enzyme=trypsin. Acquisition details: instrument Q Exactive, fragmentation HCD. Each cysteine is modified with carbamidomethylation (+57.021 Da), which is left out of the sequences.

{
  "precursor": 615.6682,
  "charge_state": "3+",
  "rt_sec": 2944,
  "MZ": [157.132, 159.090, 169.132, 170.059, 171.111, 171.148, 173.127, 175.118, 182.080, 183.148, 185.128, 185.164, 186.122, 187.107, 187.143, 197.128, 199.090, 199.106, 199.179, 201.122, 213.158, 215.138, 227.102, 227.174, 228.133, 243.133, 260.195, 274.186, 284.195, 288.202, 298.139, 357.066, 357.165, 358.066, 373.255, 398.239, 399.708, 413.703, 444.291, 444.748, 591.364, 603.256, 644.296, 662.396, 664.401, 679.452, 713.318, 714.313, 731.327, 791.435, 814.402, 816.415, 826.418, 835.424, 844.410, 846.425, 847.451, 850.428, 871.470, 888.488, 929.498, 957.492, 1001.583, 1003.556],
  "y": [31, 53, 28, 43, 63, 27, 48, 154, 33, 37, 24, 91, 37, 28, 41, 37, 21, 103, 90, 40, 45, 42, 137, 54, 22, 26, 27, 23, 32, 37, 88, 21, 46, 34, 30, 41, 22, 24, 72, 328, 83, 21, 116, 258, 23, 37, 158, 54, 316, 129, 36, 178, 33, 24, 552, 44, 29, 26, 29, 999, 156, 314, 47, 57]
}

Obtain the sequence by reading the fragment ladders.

Precursor m/z = 615.6682, charge = 3+, neutral mass = 1843.983 Da.

The y series is read from the C-terminus and starts from water plus a proton (19.018):
y1 175.118: +156.100 = R
y2 274.186: +99.068 = V
y3 373.255: +99.069 = V
y4 444.291: +71.036 = A
y5 591.364: +147.073 = F
y6 662.396: +71.032 = A
y7 791.435: +129.039 = E
y8 888.488: +97.053 = P
y9 1001.583: +113.095 = L/I
Step from the final y ion to the whole peptide (MH+): 843.41 = unidentified residues

b-ion ladder, read starting at the N-terminus, from a single proton (1.007):
b 644.296: +643.289 = unidentified residues
b 731.327: +87.031 = S
b 844.410: +113.083 = L/I
b 957.492: +113.082 = L/I

Combined: <gap 643.289>SLLPEAFAVVR. These steps give only the mass of each gap. Read L as L or I.

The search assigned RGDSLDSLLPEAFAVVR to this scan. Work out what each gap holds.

The gap of 643.289 is RGDSLD, calculated 643.293.
Whole peptide: calculated 1843.979 Da, measured 1843.983.

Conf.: high, 99%
Identified fragments: 888.49 is y8, 844.41 is b8, 444.75 is y8++, 731.33 is b7, 957.49 is b9, 662.40 is y6, 816.42 is a8, 713.32 is b7-H2O, 929.50 is a9, 175.12 is y1, 227.10 is internal-PE, 791.44 is y7, 644.30 is b6, 199.11 is internal-PE-CO, 199.18 is internal-LL-CO, 298.14 is internal-PEA, 591.36 is y5, 444.29 is y4, 171.11 is internal-AV, 227.17 is internal-LL, 173.13 is internal-SL-CO, 1001.58 is y9, 357.17 is b7-H2O++, 201.12 is internal-SL, 373.26 is y3, 871.47 is y8-NH3, 413.70 is b8-H2O++, 274.19 is y2